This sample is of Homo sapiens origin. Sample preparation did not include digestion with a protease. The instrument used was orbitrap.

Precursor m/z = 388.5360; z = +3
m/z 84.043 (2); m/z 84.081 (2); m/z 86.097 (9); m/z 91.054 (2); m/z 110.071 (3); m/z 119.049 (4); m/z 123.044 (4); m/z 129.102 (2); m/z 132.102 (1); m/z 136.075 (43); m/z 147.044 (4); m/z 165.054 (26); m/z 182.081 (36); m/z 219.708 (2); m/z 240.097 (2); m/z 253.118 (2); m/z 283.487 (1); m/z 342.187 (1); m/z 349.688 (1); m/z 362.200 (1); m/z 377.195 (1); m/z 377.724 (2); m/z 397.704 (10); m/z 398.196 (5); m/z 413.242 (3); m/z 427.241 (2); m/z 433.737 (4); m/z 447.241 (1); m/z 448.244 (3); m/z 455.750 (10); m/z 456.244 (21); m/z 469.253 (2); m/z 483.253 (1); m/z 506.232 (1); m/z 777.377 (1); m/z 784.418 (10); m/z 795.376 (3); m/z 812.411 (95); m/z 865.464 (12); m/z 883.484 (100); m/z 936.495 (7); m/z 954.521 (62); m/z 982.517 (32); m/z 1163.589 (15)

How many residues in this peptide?
9 residues in total.

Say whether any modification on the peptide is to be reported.
No.

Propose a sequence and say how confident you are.
EQRRQNVAY (secure, 98%)

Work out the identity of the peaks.
imm(E-18) 84.043, imm(Y) 136.075, y1 182.081, b2-18 240.097, y2 253.118, b5(2+) 349.688, b6-18(2+) 397.704, b6-17(2+) 398.196, b7-18(2+) 447.241, b7(2+) 456.244, b8-17(2+) 483.253, a6 784.418, b6 812.411, a8 954.521, b8 982.517, prec 1163.589

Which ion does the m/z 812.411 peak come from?
The signal at m/z 812.411 is annotated b6: the first 6 residues (EQRRQN), charge 1+.

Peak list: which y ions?
y1 and y2.